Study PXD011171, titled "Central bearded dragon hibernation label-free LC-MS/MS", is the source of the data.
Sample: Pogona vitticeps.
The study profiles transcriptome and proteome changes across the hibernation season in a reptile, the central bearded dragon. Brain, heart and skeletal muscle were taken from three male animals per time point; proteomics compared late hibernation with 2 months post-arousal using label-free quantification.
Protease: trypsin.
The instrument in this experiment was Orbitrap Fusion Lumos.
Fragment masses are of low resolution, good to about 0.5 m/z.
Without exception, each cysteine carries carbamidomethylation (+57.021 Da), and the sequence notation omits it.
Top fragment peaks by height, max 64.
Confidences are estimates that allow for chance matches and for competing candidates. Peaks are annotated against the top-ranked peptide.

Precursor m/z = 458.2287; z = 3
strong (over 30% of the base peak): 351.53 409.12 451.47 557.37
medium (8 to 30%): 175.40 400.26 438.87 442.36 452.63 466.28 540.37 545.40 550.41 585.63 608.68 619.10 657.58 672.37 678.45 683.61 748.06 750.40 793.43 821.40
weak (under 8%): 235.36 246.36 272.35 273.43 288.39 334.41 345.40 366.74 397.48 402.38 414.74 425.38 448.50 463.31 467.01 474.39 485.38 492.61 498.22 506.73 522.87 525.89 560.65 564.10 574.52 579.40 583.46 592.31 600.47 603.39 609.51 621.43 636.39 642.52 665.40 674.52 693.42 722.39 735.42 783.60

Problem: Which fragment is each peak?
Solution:
m/z 545.40: y4+
m/z 351.53: y5++
m/z 409.12: y6++
m/z 466.28: y7++
m/z 442.36: b4+
m/z 557.37: b5+
m/z 672.37: b6+
m/z 463.31: b8++
m/z 540.37: b5-NH3+

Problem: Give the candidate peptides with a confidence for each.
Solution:
  RGLDDDRPSWR - high